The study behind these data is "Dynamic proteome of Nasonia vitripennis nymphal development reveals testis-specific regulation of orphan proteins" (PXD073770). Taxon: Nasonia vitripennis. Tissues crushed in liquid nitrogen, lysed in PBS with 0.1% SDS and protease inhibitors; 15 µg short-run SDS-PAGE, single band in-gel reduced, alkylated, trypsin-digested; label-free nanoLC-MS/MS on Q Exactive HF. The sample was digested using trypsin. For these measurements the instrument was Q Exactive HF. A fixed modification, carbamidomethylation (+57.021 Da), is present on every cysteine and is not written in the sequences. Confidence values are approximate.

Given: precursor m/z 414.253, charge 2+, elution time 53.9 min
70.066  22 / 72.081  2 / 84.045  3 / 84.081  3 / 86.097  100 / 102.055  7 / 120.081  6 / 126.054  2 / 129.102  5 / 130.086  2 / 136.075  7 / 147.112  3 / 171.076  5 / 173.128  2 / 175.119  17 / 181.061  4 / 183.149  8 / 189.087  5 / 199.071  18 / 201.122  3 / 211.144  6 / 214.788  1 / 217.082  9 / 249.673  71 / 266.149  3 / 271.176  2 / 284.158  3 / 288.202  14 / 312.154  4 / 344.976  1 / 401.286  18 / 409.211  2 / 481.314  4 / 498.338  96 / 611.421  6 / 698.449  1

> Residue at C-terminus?
Arginine [R].

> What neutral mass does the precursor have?
826.491 Da, found by subtracting 1.00728 from the m/z and multiplying the difference by 2.

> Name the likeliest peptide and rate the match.
- ESLPLLR, 0.99

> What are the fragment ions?
70.066 -> immonium P, 84.045 -> immonium E-H2O, 86.097 -> immonium L/I, 102.055 -> a1, 173.128 -> internal-SL-CO, 175.119 -> y1, 183.149 -> internal-LP-CO, 189.087 -> a2, 199.071 -> b2-H2O, 201.122 -> internal-SL, 211.144 -> internal-LP, 217.082 -> b2, 249.673 -> y4²⁺, 271.176 -> y2-NH3, 288.202 -> y2, 312.154 -> b3-H2O, 401.286 -> y3, 409.211 -> b4-H2O, 481.314 -> y4-NH3, 498.338 -> y4, 611.421 -> y5, 698.449 -> y6

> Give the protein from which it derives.
Uncharacterized protein (A0A7M7TCT7), residues 425 to 431.